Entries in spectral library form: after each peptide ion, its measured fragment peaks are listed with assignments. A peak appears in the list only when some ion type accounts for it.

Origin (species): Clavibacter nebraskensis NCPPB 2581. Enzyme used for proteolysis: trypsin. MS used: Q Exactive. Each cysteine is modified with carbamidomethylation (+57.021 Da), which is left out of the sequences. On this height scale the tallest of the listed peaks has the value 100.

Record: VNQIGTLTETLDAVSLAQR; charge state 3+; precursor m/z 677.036
• 1303.690 = 6% "y12"
• 1285.674 = 6% "b12"
• 1202.637 = 7% "y11"
• 1184.627 = 5% "y11-H2O"
• 1073.595 = 22% "y10"
• 1057.553 = 6% "b10"
• 1055.579 = 3% "y10-H2O"
• 1039.537 = 9% "b10-H2O"
• 972.548 = 22% "y9"
• 956.510 = 4% "b9"
• 938.493 = 7% "b9-H2O"
• 859.462 = 100% "y8"
• 841.450 = 4% "y8-H2O"
• 809.446 = 6% "b8-H2O"
• 744.437 = 39% "y7"
• 726.415 = 7% "b7"
• 709.383 = 3% "b7-NH3"
• 708.401 = 7% "b7-H2O"
• 673.401 = 38% "y6"
• 574.331 = 59% "y5"
• 557.303 = 3% "y5-NH3"
• 487.298 = 10% "y4"
• 455.262 = 5% "b4"
• 374.214 = 8% "y3"
• 357.189 = 1% "y3-NH3"
• 342.177 = 8% "b3"
• 330.165 = 2% "TLD internal"
• 303.177 = 2% "y2"
• 286.150 = 1% "y2-NH3"
• 214.118 = 1% "b2"
• 175.119 = 1% "y1"
Est. probability: 0.99

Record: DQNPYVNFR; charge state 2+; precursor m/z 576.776
• 909.451 = 36% "y7"
• 795.410 = 100% "y6"
• 698.359 = 14% "y5"
• 535.296 = 11% "y4"
• 436.226 = 6% "y3"
• 398.210 = 3% "y6²⁺"
• 341.109 = 3% "b3-NH3"
• 244.092 = 7% "b2"
• 227.065 = 3% "b2-NH3"
• 226.082 = 1% "b2-H2O"
Est. probability: 0.99

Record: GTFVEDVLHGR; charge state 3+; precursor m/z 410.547
• 825.420 = 100% "y7"
• 807.403 = 8% "y7-H2O"
• 696.378 = 52% "y6"
• 581.351 = 30% "y5"
• 536.283 = 1% "y9²⁺"
• 482.284 = 29% "y4"
• 462.748 = 6% "y8²⁺"
• 413.213 = 10% "y7²⁺"
• 404.209 = 15% "y7-H2O²⁺"
• 369.199 = 25% "y3"
• 352.173 = 2% "y3-NH3"
• 348.694 = 5% "y6²⁺"
• 344.145 = 6% "VED internal"
• 291.180 = 3% "y5²⁺"
• 288.135 = 2% "b3-H2O"
• 247.144 = 3% "FV internal"
• 245.076 = 2% "ED internal"
• 241.645 = 1% "y4²⁺"
• 232.141 = 6% "y2"
• 229.118 = 2% "VE internal"
• 219.149 = 13% "FV-CO internal"
• 201.124 = 3% "VE-CO internal"
• 185.103 = 2% "y3²⁺"
• 175.119 = 1% "y1"
• 159.077 = 2% "b2"
• 131.082 = 3% "a2"
• 120.081 = 13% "F immonium"
Est. probability: 0.99

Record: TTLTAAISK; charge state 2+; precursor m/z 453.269
• 703.433 = 100% "y7"
• 590.353 = 75% "y6"
• 489.302 = 28% "y5"
• 418.266 = 15% "y4"
• 357.212 = 25% "LTAA internal"
• 347.227 = 11% "y3"
• 329.220 = 4% "y3-H2O"
• 298.176 = 6% "b3-H2O"
• 244.128 = 5% "TAA internal"
• 234.144 = 14% "y2"
• 203.102 = 17% "b2"
• 185.093 = 7% "b2-H2O"
• 175.107 = 18% "a2"
• 147.112 = 2% "y1"
• 130.086 = 8% "y1-NH3"
• 129.102 = 2% "y1-H2O"
• 86.097 = 10% "L/I immonium"
• 74.061 = 3% "a1"
Est. probability: 0.99